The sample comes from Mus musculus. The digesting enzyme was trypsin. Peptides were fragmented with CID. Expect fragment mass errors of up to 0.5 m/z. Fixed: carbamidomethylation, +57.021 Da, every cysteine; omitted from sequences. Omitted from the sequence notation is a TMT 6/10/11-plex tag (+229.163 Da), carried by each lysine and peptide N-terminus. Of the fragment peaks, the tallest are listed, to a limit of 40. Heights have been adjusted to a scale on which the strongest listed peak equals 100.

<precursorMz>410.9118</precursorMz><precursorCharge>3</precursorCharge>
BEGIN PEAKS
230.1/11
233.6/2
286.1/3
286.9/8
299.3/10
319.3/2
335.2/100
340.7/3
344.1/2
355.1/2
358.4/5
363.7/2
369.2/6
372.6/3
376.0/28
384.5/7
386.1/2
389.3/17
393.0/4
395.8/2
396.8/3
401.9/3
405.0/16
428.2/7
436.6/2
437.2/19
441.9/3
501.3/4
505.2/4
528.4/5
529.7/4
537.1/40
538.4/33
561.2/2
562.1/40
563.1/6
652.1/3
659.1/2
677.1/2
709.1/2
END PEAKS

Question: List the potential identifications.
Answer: RPADGEK
Probability: 99%

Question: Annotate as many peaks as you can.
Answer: 376.0 y1, 505.2 y2, 562.1 y3, 677.1 y4, 386.1 b1, 335.2 b4^2+, 363.7 b5^2+, 428.2 b6^2+, 537.1 b3-NH3, 405.0 precursor-H2O^3+, 563.1 y3 13C

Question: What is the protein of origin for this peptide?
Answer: Trafficking protein particle complex 8 (Trappc8, A0A286YCX6), residues 684 to 690.

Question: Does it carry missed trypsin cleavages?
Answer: None were missed.